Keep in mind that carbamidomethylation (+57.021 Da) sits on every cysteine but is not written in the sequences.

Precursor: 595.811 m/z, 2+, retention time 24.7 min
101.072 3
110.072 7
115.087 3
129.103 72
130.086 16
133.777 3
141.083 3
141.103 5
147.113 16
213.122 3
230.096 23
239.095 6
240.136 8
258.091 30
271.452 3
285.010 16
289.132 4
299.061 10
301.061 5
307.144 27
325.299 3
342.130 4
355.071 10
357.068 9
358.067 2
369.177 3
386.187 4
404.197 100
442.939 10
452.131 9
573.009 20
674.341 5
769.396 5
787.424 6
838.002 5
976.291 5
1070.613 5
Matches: {"KEETVSIPCK": "highly likely, 90%"}
Mods: only the fixed ones; Chemical formula: C50H87N13O18S; Calculated monoisotopic mass: 1189.6013 Da; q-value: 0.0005; Protein: Elongation factor G (fusA, A0A0B7GWM9); Order not fixed by the main ion series: K1-S6
Fragment ions:
y1	147.113
y2	307.144
y3	404.197
b6	674.341
b7	787.424
y1-18	129.103
y1-17	130.086
y2-18	289.132
y3-18	386.187
b2-18	240.136
b3-18	369.177

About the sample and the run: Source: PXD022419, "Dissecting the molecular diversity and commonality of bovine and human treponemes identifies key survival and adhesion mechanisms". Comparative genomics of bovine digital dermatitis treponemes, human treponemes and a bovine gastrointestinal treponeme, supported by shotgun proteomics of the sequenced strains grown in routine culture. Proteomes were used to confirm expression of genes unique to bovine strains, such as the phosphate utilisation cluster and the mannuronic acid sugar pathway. Sample conditions: material: cell pellet. Proteins were cut into peptides with trypsin. These spectra were measured on Q Exactive.